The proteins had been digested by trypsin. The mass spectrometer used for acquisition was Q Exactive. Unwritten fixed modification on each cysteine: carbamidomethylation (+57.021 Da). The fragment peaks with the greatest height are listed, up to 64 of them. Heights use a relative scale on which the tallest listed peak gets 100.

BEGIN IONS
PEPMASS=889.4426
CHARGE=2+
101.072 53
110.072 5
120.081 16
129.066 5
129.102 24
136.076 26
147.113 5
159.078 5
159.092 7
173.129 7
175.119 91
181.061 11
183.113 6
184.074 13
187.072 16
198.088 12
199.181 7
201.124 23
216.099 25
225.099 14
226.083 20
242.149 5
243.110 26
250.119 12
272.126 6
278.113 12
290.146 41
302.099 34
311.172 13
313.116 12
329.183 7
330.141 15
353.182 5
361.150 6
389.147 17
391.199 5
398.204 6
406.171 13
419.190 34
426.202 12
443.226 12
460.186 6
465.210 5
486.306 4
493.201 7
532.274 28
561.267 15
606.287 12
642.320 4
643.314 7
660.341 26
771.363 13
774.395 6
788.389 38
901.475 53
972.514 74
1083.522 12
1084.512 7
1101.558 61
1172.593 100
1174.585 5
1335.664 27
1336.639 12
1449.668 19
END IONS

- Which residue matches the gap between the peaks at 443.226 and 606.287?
  The step is 163.061; tyrosine (Y) has residue mass 163.063 and matches it.

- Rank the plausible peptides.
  {"LSQNYAEALQQIEDR": "99%"}

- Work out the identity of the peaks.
  101.072  Imm-Q
136.076  Imm-Y
173.129  a2
175.119  y1
183.113  b2-H2O
198.088  int SQ-H2O
201.124  b2
216.099  int SQ
242.149  int LQ
243.110  int QN
250.119  int NY-CO
272.126  int AEA
278.113  int NY
290.146  y2
311.172  b3-H2O
329.183  b3
330.141  int SQN
406.171  int QNY
419.190  y3
426.202  b4-NH3
443.226  b4
532.274  y4
606.287  b5
642.320  y5-H2O
771.363  y6-NH3
788.389  y6
901.475  y7
972.514  y8
1101.558  y9
1172.593  y10
1335.664  y11

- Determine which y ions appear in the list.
  y1, y2, y3, y4, y6, y7, y8, y9, y10 and y11.

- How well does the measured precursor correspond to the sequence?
  The expected m/z is 889.4394, making the error +3.6 ppm.

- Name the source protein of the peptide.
  Protein MAK16 (NCU04150, Q7S7U0), residues 83 to 97.